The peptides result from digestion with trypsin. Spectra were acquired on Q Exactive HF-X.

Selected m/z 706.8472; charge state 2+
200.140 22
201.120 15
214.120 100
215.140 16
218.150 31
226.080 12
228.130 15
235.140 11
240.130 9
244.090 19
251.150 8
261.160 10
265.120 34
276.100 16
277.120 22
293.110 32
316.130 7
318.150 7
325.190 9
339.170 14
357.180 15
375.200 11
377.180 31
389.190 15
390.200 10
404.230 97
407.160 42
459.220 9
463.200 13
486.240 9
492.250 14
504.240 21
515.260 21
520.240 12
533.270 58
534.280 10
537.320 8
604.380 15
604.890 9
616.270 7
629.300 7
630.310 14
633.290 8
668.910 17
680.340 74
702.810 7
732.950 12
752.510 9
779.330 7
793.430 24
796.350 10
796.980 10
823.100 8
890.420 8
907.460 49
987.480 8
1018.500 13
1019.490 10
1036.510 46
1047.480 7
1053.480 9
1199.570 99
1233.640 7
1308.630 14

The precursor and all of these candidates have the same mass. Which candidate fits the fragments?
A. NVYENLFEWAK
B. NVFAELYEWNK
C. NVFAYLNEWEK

Choice A (NVYENLFEWAK).

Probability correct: 99%
Peak labels: {"y2 +AK": 218.150, "y3 +W": 404.230, "y4 +E": 533.270, "y5 +F": 680.340, "y6 +L": 793.430, "y7 +N": 907.460, "y8 +E": 1036.510, "y9 +Y": 1199.570, "b2 +NV": 214.120, "b3 +Y": 377.180, "y2-H2O": 200.140, "y2-NH3": 201.120, "y4-H2O": 515.260, "y8-H2O": 1018.500, "y8-NH3": 1019.490, "int LF": 261.160, "int FE": 277.120, "int EW": 316.130, "int NLF": 375.200, "int LFE": 390.200, "int FEW": 463.200, "int YENL": 520.240}